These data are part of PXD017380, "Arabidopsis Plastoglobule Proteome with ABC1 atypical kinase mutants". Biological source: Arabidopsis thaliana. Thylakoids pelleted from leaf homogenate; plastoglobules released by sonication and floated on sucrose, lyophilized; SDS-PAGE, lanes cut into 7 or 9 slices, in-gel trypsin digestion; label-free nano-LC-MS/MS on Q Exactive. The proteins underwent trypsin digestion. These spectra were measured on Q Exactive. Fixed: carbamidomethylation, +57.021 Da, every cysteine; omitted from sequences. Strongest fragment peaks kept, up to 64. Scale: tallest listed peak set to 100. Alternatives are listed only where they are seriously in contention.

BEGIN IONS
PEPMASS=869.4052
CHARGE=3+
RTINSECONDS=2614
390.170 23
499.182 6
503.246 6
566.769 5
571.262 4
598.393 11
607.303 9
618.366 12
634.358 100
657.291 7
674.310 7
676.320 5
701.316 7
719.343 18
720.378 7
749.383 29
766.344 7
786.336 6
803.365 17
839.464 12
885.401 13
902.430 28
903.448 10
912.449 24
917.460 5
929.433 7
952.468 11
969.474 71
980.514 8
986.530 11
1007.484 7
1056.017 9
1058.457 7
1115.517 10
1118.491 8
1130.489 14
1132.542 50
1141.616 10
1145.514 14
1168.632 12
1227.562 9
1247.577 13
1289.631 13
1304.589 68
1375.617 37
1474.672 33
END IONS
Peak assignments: 634.358 = y6 | 969.474 = y9 | 1304.589 = y12 | 1132.542 = y10 | 1375.617 = y13 | 1474.672 = b14 | 749.383 = y7 | 912.449 = y8 | 390.170 = PEY internal | 1247.577 = y11 | 1115.517 = y10-NH3 | 929.433 = b8-NH3 | 701.316 = b6-H2O | 499.182 = DYGY internal | 566.769 = y10++
Sequences that fit: {"SEIPEYLNGEVAGDYGYDP(+15.99)FGLGK": 0.35}